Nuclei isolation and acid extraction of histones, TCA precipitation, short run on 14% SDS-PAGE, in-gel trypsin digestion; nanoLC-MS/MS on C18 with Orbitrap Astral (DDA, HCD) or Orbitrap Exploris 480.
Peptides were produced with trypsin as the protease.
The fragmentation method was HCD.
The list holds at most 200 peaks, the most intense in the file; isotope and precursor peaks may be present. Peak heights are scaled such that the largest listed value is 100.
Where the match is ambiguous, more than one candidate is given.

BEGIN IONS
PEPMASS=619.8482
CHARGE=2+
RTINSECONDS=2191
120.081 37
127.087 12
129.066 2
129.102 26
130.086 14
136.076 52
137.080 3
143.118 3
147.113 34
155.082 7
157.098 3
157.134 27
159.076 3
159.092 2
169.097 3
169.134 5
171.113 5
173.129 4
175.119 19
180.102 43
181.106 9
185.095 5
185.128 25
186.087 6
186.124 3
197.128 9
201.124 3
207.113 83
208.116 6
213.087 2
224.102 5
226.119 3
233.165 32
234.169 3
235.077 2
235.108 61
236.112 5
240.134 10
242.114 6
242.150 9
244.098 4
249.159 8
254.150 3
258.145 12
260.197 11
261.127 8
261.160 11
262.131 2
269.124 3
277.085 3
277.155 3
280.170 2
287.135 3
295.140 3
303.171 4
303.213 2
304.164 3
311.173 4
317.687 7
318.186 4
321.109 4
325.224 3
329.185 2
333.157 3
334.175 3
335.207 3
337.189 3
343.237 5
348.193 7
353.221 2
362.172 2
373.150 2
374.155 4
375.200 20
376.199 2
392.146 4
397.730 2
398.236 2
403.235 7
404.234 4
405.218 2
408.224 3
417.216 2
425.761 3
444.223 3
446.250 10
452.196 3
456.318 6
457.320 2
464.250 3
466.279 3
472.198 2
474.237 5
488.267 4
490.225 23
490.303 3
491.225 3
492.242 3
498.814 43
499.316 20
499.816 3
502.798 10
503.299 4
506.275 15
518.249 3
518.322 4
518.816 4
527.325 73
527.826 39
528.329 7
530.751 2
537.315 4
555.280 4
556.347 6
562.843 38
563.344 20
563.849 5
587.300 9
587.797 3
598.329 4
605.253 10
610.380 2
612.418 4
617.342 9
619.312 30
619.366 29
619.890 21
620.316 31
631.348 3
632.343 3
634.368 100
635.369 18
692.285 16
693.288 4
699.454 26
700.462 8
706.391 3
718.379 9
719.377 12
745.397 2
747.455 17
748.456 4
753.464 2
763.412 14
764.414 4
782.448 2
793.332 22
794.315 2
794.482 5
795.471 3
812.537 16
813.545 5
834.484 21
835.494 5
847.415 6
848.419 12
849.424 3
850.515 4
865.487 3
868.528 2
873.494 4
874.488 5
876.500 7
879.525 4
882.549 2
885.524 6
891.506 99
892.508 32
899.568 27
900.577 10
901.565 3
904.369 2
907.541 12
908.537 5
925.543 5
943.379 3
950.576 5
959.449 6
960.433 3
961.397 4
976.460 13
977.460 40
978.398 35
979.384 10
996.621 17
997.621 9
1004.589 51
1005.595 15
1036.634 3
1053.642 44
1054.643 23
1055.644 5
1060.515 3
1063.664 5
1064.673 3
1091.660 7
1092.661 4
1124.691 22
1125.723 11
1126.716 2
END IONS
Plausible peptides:
- AYLGSLPAYRK	99%
PTMs: none; Molecular formula: C58H91N15O15; Calculated monoisotopic mass: 1237.6819 Da; Explained intensity: 33%; Neutral mass: 1237.682 Da
Assigned peaks: 129.10: y1-H2O+, 130.09: y1-NH3+, 136.08: Imm-Y, 137.08: Imm-Y M+1, 147.11: y1+, 207.11: a2+, 208.12: a2+ M+1, 235.11: b2+, 236.11: b2+ M+1, 240.13: internal LGS-H2O, 258.15: internal LGS, 303.21: y2+, 317.69: y5++, 318.19: y5++ M+1, 334.18: internal YLG, 348.19: b3+, 464.25: a5+, 466.28: y3+, 474.24: b5-H2O+, 492.24: b5+, 502.80: y9++, 503.30: y9++ M+1, 537.32: y4+, 617.34: y5-NH3+, 634.37: y5+, 635.37: y5+ M+1, 747.46: y6+, 748.46: y6+ M+1, 834.48: y7+, 835.49: y7+ M+1, 873.49: y8-H2O+, 891.51: y8+, 892.51: y8+ M+1, 1004.59: y9+, 1005.60: y9+ M+1